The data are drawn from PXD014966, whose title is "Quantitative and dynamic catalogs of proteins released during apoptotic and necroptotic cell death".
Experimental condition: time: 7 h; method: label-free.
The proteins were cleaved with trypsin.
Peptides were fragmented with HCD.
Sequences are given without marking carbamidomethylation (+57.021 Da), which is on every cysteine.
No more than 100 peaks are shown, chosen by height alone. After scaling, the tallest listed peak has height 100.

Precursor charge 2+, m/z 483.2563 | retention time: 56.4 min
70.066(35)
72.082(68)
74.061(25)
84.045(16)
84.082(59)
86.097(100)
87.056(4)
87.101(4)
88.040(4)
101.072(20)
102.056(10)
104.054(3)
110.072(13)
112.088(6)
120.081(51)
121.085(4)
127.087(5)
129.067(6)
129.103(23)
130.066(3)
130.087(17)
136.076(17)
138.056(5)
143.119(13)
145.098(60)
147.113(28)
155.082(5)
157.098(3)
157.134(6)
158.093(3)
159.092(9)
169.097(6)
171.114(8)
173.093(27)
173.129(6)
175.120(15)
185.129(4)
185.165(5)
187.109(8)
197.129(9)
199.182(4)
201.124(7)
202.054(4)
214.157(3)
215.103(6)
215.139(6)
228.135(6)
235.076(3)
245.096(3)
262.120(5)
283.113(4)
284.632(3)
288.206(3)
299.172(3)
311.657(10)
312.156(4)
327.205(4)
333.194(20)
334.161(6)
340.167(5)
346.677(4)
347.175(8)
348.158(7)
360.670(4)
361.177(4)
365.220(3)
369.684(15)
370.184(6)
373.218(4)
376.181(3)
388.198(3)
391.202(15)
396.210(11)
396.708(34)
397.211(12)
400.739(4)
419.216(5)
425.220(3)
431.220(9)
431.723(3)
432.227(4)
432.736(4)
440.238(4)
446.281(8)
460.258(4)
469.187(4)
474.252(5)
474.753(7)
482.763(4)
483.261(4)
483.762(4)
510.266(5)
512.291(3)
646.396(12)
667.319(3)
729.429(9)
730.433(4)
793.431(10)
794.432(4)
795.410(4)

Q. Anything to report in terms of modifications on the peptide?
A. Yes: oxidation on M3.

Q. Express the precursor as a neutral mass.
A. Multiplying (m/z − 1.00728) by 2 gives a neutral mass of 964.498 Da.

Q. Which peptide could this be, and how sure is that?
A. TAM[+15.9949]SLLWK - probable

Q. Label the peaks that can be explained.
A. {"74.061": "a1", "84.082": "imm. K-NH3", "86.097": "imm. L/I", "87.101": "imm. L/I 13C", "104.054": "imm. M", "129.103": "y1-H2O", "130.087": "y1-NH3", "145.098": "a2", "147.113": "y1", "155.082": "b2-H2O", "159.092": "imm. W", "173.093": "b2", "333.194": "y2", "348.158": "internal M[+15.9949]SL", "400.739": "y7-CH4SO²⁺", "432.736": "y7²⁺", "446.281": "y3", "474.252": "parent-H2O²⁺", "474.753": "parent-NH3²⁺", "483.261": "parent²⁺", "483.762": "parent²⁺ 13C", "646.396": "y5", "729.429": "y6-CH4SO", "730.433": "y6-CH4SO 13C", "793.431": "y6", "794.432": "y6 13C"}

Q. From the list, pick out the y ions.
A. y1, y2, y3, y5, y6 and y7.

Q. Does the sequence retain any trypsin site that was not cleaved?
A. It has none.

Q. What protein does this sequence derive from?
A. Liver carboxylesterase 1 (CES1, P23141), residues 377 to 384.